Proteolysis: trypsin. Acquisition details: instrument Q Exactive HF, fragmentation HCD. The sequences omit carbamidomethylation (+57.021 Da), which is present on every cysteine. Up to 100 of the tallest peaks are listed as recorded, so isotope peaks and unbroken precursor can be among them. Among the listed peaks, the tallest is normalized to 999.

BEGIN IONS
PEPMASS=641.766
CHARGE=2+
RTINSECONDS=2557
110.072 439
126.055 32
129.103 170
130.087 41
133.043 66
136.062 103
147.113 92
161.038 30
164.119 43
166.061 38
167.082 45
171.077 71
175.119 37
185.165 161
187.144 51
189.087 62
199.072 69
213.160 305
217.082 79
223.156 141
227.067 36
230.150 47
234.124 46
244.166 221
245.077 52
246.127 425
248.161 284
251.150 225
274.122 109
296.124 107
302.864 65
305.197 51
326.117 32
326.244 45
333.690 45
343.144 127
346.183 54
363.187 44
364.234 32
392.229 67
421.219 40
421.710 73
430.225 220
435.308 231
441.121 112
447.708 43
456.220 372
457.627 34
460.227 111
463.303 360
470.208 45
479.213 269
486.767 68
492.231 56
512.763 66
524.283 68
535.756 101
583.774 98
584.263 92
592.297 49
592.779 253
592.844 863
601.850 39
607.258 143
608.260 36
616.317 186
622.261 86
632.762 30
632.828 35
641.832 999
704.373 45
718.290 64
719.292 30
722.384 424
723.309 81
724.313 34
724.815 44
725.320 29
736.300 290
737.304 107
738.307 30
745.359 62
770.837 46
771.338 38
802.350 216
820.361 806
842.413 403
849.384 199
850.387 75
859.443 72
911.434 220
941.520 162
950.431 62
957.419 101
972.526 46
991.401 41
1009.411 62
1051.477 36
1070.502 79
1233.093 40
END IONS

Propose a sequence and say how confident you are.
CIS[+79.9663]PEGVNGNR
Estimated probability: 0.99

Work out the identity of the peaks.
175.119: y1
346.183: y3
460.227: y4
616.317: y6
745.359: y7
842.413: y8
421.710: y8(2+)
1009.411: y9
274.122: b2
441.121: b3
911.434: y9-H3PO4
991.401: y9-H2O
456.220: y9-H3PO4(2+)
512.763: y10-H3PO4(2+)
343.144: b3-H3PO4
133.043: a1
246.127: a2
592.779: precursor-H3PO4(2+)
632.762: precursor-H2O(2+)

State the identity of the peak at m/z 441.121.
Ion b3 is the peak at m/z 441.121: the first 3 residues (CIS), charge 1+.

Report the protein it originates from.
Serine/threonine-protein kinase DCLK2 (DCLK2, Q8N568), residues 373 to 383.